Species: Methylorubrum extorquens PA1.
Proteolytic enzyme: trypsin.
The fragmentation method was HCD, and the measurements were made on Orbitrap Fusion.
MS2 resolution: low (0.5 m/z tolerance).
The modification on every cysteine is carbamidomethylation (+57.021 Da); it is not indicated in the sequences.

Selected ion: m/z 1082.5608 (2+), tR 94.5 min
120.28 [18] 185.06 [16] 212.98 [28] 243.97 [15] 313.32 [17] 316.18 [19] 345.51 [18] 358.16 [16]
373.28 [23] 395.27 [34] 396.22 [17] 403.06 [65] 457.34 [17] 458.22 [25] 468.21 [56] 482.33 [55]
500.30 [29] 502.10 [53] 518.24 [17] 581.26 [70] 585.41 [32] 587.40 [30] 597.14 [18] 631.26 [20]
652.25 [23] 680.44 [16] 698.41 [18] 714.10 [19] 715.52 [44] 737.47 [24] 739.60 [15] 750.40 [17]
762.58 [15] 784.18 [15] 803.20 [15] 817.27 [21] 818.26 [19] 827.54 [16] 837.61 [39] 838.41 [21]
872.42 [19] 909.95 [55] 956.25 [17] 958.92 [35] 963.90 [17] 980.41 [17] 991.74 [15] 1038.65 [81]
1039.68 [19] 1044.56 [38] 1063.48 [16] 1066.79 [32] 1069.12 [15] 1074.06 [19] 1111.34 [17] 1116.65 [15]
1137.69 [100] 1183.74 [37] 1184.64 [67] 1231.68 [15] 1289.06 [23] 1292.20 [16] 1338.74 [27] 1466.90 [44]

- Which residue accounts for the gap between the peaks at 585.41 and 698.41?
  A residue mass of 113.08, that of leucine or isoleucine (L/I), matches the observed gap of 113.00.

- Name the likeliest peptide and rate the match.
  VLEDAGIETVVEATGVVSGYR (prob. 99%)

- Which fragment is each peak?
  395.27 is y3 | 482.33 is y4 | 581.26 is y5 | 737.47 is y7 | 1038.65 is y10 | 1137.69 is y11 | 1466.90 is y14 | 457.34 is b4 | 585.41 is b6 | 698.41 is b7 | 827.54 is b8 | 500.30 is a5 | 680.44 is y6 or b7-H2O | 1039.68 is y10 isotope

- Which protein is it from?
  Two component transcriptional regulator (mxcE, A0A2N9AJF2), residues 38 to 58 (shared; other genes: 1).

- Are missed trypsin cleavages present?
  Zero.

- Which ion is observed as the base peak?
  At m/z 1137.69: y11, corresponding to the last 11 residues (VEATGVVSGYR), charge 1+.

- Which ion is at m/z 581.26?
  You are looking at y5 at m/z 581.26, which corresponds to the last 5 residues (VSGYR), charge 1+.